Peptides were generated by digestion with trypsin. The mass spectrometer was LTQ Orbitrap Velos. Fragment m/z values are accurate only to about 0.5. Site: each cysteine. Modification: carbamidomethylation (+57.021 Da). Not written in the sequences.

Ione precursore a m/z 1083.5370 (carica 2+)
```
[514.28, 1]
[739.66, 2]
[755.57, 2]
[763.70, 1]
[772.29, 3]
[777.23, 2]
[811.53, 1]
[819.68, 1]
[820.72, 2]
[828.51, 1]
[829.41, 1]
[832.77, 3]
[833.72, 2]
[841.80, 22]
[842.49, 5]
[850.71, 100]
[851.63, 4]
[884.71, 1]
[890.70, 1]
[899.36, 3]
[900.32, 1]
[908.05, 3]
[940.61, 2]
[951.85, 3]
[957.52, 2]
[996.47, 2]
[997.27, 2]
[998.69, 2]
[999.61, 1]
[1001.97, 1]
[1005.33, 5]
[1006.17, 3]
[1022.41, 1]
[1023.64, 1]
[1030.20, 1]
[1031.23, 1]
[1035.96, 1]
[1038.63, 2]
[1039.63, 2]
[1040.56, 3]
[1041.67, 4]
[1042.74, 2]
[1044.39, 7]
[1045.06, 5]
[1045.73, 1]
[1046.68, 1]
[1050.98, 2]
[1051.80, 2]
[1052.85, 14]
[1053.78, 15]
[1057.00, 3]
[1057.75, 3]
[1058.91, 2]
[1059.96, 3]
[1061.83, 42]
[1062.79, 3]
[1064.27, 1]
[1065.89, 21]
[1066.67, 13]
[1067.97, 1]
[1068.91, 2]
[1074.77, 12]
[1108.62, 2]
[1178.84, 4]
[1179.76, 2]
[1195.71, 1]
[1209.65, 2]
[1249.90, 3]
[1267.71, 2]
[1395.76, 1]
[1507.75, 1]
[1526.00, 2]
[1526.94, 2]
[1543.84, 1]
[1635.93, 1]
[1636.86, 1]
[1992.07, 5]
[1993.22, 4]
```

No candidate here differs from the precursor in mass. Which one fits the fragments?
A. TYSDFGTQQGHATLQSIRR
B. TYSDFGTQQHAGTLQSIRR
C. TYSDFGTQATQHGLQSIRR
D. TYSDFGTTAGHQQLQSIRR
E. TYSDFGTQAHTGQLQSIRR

The answer is TYSDFGTQAHTGQLQSIRR, option E. Matches (b and y ions) = 10 for A, 11 for B, 12 for C, 10 for D and 15 for E.

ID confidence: 0.99
Interpreted peaks: y15++ at 850.71 | y15-H2O++ or y15-NH3++ at 841.80 | parent-H2O++ at 1074.77 | b18 at 1992.07 | b18 M+1 at 1993.22 | y9-NH3 at 1041.67 | y9-H2O at 1040.56 | b7 at 772.29 | y16++ at 908.05 | y8-NH3 at 940.61 | b18++ at 996.47 | y14++ at 777.23 | y9-NH3 M+1 at 1042.74